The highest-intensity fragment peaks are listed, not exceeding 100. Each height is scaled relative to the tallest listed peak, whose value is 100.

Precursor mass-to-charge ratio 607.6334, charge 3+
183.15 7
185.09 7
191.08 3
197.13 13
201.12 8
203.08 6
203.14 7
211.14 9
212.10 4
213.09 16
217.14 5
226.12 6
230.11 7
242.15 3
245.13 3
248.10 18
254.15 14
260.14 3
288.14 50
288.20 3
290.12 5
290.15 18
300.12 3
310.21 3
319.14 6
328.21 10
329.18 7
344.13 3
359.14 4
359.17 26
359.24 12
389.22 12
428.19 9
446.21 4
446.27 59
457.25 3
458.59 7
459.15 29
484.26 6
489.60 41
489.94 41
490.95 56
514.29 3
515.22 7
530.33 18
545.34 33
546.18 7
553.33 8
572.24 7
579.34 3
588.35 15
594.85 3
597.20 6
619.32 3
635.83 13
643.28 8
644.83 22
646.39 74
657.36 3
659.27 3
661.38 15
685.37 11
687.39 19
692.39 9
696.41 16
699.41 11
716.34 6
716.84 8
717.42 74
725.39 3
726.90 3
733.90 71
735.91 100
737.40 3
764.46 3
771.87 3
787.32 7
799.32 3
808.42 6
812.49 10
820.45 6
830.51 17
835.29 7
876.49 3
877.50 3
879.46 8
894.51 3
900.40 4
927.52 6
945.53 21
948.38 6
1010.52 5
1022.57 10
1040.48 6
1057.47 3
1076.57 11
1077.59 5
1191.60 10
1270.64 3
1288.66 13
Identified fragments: 288.20 y2; 359.24 y3; 446.27 y4; 545.34 y5; 646.39 y6; 717.42 y7; 830.51 y8; 945.53 y9; 1076.57 y10; 1191.60 y11; 1288.66 y12; 644.83 y12 2+; 288.14 b2; 359.17 b3; 446.21 b4; 699.41 y7-H2O; 812.49 y8-H2O; 927.52 y9-H2O; 1270.64 y12-H2O; 635.83 y12-H2O 2+; 428.19 b4-H2O; 515.22 b5-H2O; 260.14 a2; 290.12 internal MAS; 300.12 internal SPD; 344.13 internal PDM; 459.15 internal PDMD; 572.24 internal PDMDL; 643.28 internal PDMDLA
Candidate peptides:
* [Carbamyl]-IMASSPDMDLATVSALR (99%)
Modifications: carbamylation on the N-terminus
Monoisotopic mass: 1819.8808 Da
Taxon: Homo sapiens
Observed mass: 1819.878 Da
Stretches of unproven order: I1-M2, L16-R17

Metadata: The biological material was derived from Homo sapiens. The sample: strain: BT-474; material: cultured breast cancer cells; extract: full proteome, hydrophilic strong anion exchange fractionation; fraction: 8. Proteins were proteolysed with trypsin. Fragmented by HCD.